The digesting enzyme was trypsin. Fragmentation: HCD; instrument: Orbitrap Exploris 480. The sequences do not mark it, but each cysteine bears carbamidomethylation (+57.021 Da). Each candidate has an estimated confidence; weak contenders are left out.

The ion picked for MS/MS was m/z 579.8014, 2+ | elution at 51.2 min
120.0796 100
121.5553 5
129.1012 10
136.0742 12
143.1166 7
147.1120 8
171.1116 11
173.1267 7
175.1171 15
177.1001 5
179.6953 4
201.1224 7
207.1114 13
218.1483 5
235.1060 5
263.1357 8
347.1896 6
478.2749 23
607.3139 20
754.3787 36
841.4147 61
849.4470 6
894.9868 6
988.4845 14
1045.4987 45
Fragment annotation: 175.1171 y1 +R, 478.2749 y4 +GVF, 607.3139 y5 +E, 754.3787 y6 +F, 841.4147 y7 +S, 988.4845 y8 +F, 1045.4987 y9 +G, 171.1116 b2 +LG, 143.1166 a2, 207.1114 FS-CO internal, 235.1060 FS internal, 120.0796 F immonium
Interpretation: LGFSFEGVFR (very high, 99%)
Modified residues: none
Monoisotopic mass: 1157.5869 Da
Precursor error: +1.1 ppm
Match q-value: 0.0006